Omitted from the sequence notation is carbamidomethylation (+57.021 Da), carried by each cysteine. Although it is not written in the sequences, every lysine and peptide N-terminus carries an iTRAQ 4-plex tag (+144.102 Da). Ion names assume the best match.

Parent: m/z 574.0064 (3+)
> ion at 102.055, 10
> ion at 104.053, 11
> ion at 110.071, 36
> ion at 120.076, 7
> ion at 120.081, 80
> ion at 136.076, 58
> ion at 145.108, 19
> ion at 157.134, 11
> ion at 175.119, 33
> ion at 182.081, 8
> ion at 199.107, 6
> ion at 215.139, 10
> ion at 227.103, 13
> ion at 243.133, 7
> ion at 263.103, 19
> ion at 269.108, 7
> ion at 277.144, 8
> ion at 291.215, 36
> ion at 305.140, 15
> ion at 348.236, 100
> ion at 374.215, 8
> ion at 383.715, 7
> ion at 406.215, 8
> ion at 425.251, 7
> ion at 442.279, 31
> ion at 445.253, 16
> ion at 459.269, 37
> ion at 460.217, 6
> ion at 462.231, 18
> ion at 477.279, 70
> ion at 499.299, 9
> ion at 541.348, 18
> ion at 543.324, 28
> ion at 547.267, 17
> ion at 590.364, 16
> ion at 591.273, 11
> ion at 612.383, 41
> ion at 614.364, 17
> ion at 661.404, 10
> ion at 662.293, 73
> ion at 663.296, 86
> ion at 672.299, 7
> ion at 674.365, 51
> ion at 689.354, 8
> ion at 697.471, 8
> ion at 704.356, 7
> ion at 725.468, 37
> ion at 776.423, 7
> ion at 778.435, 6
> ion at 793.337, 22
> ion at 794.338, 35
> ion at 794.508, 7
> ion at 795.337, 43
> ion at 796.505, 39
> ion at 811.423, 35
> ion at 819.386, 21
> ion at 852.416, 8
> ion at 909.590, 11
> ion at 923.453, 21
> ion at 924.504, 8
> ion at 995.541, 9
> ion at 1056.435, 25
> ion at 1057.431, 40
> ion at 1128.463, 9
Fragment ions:
175.119 y1
543.324 y5
674.365 y6
811.423 y7
406.215 y7++
924.504 y8
995.541 y9
442.279 b3
541.348 b4
612.383 b5
725.468 b6
796.505 b7
909.590 b8
425.251 y4-NH3
697.471 a6
104.053 imm(M)
110.071 imm(H)
145.108 whole tag
Candidate: PSLVALALHMTPGLR - high
Mods: only the fixed ones
Chemical formula: C75[13C]3H134N21[15N]O19S
Error: -0.8 ppm
Protein: Dihydroxyacetone phosphate acyltransferase (Gnpat, P98192)
Species: Mus musculus
Measured neutral mass: 1718.997 Da

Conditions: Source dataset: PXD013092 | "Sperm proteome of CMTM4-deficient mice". The material is from Mus musculus. Experimental condition: material: sperm; itraq mix: Cmtm4 knockout and wild type. Cleavage enzyme: trypsin. Acquired on Q Exactive.